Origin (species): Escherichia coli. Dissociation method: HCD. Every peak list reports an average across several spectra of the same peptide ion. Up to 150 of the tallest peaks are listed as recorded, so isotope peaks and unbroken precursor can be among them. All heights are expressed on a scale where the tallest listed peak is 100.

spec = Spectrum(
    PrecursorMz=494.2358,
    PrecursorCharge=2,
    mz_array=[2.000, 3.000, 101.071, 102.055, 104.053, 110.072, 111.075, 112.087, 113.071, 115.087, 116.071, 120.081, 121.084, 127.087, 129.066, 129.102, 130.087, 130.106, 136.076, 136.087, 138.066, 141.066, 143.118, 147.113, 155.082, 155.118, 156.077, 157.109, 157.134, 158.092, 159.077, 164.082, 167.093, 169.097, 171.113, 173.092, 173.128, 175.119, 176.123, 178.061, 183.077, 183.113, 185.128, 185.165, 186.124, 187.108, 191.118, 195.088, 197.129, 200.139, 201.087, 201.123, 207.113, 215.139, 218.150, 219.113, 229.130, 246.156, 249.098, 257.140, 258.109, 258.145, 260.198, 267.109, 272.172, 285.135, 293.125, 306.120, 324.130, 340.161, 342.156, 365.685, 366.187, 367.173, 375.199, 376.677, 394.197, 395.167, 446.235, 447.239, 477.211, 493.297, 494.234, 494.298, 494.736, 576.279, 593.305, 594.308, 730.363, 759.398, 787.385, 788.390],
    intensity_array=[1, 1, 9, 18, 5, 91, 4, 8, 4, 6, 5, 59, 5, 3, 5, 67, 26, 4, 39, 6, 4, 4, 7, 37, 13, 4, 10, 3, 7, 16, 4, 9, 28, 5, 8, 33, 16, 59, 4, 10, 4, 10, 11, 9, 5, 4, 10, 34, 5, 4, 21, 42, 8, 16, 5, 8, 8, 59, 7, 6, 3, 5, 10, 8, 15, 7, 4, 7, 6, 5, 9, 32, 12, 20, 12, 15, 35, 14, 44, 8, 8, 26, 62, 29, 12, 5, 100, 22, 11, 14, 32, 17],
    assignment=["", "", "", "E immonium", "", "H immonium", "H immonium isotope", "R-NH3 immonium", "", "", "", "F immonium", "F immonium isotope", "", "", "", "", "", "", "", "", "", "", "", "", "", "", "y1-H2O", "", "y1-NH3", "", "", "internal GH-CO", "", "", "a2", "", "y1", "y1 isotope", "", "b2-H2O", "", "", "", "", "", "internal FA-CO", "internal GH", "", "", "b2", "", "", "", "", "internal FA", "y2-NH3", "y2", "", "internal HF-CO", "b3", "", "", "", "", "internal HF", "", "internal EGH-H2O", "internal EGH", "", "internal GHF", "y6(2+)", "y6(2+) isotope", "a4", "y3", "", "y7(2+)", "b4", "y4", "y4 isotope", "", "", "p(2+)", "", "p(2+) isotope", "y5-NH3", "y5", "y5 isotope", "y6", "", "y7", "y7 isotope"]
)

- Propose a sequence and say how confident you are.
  {"AEGHFAEAR": "confident"}

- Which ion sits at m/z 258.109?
  mz=258.109; ion=b3; description=the first 3 residues (AEG), charge 1+

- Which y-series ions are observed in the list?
  y1, y2, y3, y4, y5, y6 and y7.

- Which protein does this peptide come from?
  4-hydroxy-tetrahydrodipicolinate synthase (dapA, P0A6L2), residues 222 to 230.